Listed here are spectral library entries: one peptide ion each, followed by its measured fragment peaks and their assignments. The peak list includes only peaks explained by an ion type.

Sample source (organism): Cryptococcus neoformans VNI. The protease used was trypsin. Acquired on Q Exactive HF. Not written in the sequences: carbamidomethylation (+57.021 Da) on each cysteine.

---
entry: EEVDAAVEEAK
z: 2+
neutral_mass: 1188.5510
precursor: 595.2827
mzs: [72.0816,259.0930,646.3423,575.3047,241.0830,231.0985,215.1031,476.2338,455.1790,832.4049,717.3762,526.2159,218.1502,340.1508,129.1028,147.1131,347.1933,358.1613,597.2541,102.0559,466.2432,329.1829,286.1394,143.1186,84.0816,130.0867,171.1128,201.1238]
intensities: [100,56,29,28,27,27,26,26,24,24,21,21,20,19,19,17,13,11,11,9,8,8,8,8,7,7,7,6]
label: ["immonium V","b2+","y6+","y5+","b2-H2O+","a2+","int VD","y4+","b4-H2O+","y8+","y7+","b5-H2O+","y2+","b3-H2O+","y1-H2O+","y1+","y3+","b3+","b6-H2O+","a1+","y9++","y3-H2O+","int VDA","int AV-CO","immonium K-NH3","y1-NH3+","int AV","y2-NH3+"]
Probability: 99%

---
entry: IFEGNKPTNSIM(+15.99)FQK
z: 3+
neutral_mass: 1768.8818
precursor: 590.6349
mzs: [86.0970,233.1649,120.0810,261.1597,129.1024,755.3705,147.1129,690.8507,277.1186,70.0658,569.2761,746.3685,249.1233,84.0815,828.9077,422.2405,130.0865,187.0719,723.3743,243.1456,390.2029,275.1718,159.0765,301.1146,258.1448,87.0559,429.2105,605.3192,201.1237,101.0713,682.3563,552.9434,102.0556]
intensities: [100,60,26,24,14,10,7,5,4,4,4,3,3,3,2,2,2,2,2,2,2,2,2,1,1,1,1,1,1,1,1,1,1]
label: ["immonium L/I","a2+","immonium F","b2+","y1-H2O+","y13++","y1+","y12++","int FE","immonium P","y4+","y13-H2O++","int FE-CO","immonium K-NH3","y14++","y3+","y1-NH3+","int EG","y13-CH4SO++","int NK","b3+","y2+","int EG-CO","int EGN","y2-NH3+","immonium N","b4-H2O+","y10++","int SI","immonium Q","y5+","y14+++","immonium E"]
Probability: 99%